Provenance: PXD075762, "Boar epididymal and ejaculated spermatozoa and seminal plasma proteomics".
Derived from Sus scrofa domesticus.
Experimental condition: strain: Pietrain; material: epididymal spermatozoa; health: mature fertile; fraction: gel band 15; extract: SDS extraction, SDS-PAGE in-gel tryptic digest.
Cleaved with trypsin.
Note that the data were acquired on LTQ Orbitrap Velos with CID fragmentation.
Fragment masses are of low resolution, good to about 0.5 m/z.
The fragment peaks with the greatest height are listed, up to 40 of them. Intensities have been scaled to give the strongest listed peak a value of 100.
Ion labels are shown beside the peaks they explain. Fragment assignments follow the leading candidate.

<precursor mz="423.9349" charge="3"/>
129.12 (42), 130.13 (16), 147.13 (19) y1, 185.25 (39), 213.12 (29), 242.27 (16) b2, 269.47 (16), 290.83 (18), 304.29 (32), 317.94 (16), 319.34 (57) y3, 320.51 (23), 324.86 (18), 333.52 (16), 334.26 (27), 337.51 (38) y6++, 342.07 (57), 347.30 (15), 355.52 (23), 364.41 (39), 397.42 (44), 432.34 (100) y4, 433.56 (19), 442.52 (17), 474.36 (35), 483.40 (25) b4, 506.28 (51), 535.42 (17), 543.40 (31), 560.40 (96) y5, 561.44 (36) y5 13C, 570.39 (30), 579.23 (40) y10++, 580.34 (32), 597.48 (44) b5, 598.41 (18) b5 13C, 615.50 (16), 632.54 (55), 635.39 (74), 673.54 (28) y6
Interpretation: LKQINIQLATK
Confidence: firm
Modified residues: none; Chemical formula: C57H104N16O16; Theoretical neutral mass: 1268.7816 Da; Error: +1.0 ppm; Bonds covered: 8 of 10; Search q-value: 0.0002; From protein: Voltage-gated hydrogen channel 1 (HVCN1, A0A8D2ACN5); Taxon: Sus scrofa; Measured neutral mass: 1268.783 Da; Residues whose order the peaks leave open: Q3-I4, A9-T10